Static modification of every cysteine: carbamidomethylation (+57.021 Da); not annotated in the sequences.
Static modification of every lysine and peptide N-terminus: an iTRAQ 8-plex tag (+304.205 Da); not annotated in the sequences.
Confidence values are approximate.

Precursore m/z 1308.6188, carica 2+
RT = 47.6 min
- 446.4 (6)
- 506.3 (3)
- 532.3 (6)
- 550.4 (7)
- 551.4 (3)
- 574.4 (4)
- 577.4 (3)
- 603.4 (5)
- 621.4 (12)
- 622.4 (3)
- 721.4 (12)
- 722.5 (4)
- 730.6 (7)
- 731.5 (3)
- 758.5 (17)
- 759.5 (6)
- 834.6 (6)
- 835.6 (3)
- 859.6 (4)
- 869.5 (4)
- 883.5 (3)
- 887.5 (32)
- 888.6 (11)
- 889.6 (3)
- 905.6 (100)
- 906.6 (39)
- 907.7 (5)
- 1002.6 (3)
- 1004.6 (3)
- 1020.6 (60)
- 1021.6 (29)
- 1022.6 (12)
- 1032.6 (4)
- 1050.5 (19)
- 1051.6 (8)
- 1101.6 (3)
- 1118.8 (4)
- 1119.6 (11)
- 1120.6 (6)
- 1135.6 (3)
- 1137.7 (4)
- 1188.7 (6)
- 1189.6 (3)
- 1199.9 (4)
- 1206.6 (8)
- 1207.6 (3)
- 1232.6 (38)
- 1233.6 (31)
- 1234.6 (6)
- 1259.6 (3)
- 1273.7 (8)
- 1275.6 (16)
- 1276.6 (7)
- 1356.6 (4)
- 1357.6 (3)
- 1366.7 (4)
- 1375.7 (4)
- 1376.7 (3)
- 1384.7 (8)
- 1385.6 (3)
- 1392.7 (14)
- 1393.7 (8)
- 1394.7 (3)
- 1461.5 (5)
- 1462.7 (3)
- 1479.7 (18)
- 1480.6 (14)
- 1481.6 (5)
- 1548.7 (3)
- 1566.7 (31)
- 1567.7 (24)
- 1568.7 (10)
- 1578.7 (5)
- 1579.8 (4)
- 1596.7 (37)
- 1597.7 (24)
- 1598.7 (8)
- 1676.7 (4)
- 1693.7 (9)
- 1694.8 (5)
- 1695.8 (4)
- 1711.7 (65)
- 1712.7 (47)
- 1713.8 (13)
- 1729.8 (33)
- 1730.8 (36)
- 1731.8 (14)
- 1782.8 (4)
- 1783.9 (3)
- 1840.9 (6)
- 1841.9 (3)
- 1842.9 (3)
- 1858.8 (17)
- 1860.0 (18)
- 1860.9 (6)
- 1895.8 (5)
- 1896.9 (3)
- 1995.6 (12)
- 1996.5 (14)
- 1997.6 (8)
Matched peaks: 446.4 (y4); 574.4 (y5); 721.4 (y6); 834.6 (y7); 905.6 (y8); 1020.6 (y9); 1135.6 (y10); 1232.6 (y11); 1392.7 (y12); 1479.7 (y13); 1566.7 (y14); 1729.8 (y15); 1858.8 (y16); 550.4 (b3); 621.4 (b4); 758.5 (b5); 887.5 (b6); 1050.5 (b7); 1137.7 (b8); 1384.7 (b10); 1481.6 (b11); 1596.7 (b12); 1711.7 (b13); 1782.8 (b14); 1895.8 (b15); 1002.6 (y9-H2O); 1375.7 (y12-NH3); 1548.7 (y14-H2O); 1840.9 (y16-H2O); 532.3 (b3-H2O); 603.4 (b4-H2O); 869.5 (b6-H2O); 1032.6 (b7-H2O); 1119.6 (b8-H2O); 1206.6 (b9-H2O); 1366.7 (b10-H2O); 1578.7 (b12-H2O); 1693.7 (b13-H2O); 1356.6 (a10); 551.4 (b3 isotope); 622.4 (b4 isotope); 722.5 (y6 isotope); 759.5 (b5 isotope); 835.6 (y7 isotope); 888.6 (b6 isotope); 906.6 (y8 isotope); 1021.6 (y9 isotope); 1051.6 (b7 isotope); 1120.6 (b8-H2O isotope); 1233.6 (y11 isotope); 1376.7 (y12-NH3 isotope); 1385.6 (b10 isotope); 1393.7 (y12 isotope); 1480.6 (y13 isotope); 1567.7 (y14 isotope); 1579.8 (b12-H2O isotope); 1597.7 (b12 isotope); 1694.8 (b13-H2O isotope); 1712.7 (b13 isotope); 1730.8 (y15 isotope); 1783.9 (b14 isotope); 1841.9 (y16-H2O isotope); 1860.0 (y16 isotope); 1896.9 (b15 isotope)
Candidate: SGTAHEYSSCPDDAIFQSLAR
Posterior probability: 99%
Molecular formula: C104[13C]7H170N31[15N]O39S; Theoretical neutral mass: 2615.2229 Da; Share of listed intensity explained: 81%; Cleavages seen: 15 of 20; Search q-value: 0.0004; Precursor neutral mass: 2615.223 Da

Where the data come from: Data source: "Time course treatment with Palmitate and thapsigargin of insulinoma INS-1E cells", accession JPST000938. The sample under study is from Rattus rattus. Recorded for this sample: material: INS-1E insulinoma cells; strain: INS-1E. Protease: trypsin. Peptides were fragmented with CID and the spectra were recorded on LTQ Orbitrap Velos. Fragment m/z values are accurate only to about 0.5.